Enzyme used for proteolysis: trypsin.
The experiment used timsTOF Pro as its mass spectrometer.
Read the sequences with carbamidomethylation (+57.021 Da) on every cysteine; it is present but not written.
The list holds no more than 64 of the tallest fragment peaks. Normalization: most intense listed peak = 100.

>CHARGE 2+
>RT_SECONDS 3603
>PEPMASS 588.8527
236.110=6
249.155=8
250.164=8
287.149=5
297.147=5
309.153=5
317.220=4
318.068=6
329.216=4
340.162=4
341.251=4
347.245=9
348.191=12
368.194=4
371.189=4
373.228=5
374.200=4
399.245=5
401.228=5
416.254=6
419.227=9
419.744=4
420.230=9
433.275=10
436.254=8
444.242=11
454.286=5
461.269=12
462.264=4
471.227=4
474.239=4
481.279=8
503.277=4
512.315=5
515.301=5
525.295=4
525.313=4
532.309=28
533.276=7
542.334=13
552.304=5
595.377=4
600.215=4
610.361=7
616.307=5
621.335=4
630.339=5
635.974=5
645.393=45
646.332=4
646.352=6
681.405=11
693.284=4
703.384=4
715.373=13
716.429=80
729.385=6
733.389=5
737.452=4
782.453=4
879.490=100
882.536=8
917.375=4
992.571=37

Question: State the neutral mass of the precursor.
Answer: 1175.691 Da = 2 × (m/z − 1.00728).

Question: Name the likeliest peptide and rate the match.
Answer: AIIYALANTVK, 99%

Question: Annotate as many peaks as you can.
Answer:
329.216,y3-H2O+
348.191,internal IYA
419.227,internal YALA
433.275,a4+
444.242,y4-NH3+
461.269,b4+
532.309,b5+
645.393,b6+
716.429,b7+
879.490,y8+
992.571,y9+

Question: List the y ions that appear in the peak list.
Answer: y8 and y9.